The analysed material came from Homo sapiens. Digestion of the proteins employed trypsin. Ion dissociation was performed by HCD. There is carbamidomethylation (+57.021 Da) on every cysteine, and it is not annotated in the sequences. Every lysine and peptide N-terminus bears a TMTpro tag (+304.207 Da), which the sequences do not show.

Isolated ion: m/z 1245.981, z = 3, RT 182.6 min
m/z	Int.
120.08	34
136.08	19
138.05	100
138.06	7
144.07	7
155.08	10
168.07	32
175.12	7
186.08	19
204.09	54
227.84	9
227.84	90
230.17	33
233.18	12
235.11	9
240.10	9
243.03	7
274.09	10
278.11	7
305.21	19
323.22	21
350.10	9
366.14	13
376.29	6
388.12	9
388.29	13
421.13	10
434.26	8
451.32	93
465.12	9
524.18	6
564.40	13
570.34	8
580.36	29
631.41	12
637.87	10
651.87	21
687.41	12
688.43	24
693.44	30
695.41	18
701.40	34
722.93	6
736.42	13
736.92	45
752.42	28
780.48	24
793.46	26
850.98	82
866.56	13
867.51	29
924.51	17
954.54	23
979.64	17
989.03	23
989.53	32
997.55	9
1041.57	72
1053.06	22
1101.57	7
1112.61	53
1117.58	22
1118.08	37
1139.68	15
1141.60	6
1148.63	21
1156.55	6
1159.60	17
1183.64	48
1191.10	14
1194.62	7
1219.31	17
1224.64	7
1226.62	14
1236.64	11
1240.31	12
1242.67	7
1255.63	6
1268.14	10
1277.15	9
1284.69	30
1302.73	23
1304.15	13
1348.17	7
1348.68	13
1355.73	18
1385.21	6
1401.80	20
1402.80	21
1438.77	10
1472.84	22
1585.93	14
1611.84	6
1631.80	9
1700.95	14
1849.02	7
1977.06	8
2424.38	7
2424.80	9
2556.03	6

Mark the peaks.
120.08 → Imm-F
136.08 → Imm-Y
305.21 → tag ion
434.26 → b1
451.32 → y1
570.34 → b4++
580.36 → y2
651.87 → b5++
693.44 → y3
701.40 → b6++
736.92 → b7++
780.48 → y4
793.46 → b8++
850.98 → b9++
866.56 → b2
867.51 → y5
924.51 → b10++
954.54 → y6
979.64 → b3
989.03 → b11++
989.53 → b11++ isotope
1041.57 → y7
1053.06 → b12++
1112.61 → y8
1117.58 → b13++
1118.08 → b13++ isotope
1139.68 → b4
1183.64 → y9
1191.10 → b14++
1224.64 → precursor-CH4SO+++
1226.62 → b15++
1240.31 → precursor-NH3+++
1268.14 → b16-H2O++
1277.15 → b16++
1284.69 → y10
1302.73 → b5
1304.15 → b17-NH3++
1348.17 → b18++
1348.68 → b18++ isotope
1355.73 → y11
1401.80 → b6
1402.80 → b6 isotope
1438.77 → y12-CH4SO
1472.84 → b7
1585.93 → b8
1631.80 → y13
1700.95 → b9
1977.06 → b11

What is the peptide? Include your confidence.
{"EKLCYVALDFEQEM(ox)ATAASSSSLEK": "99%"}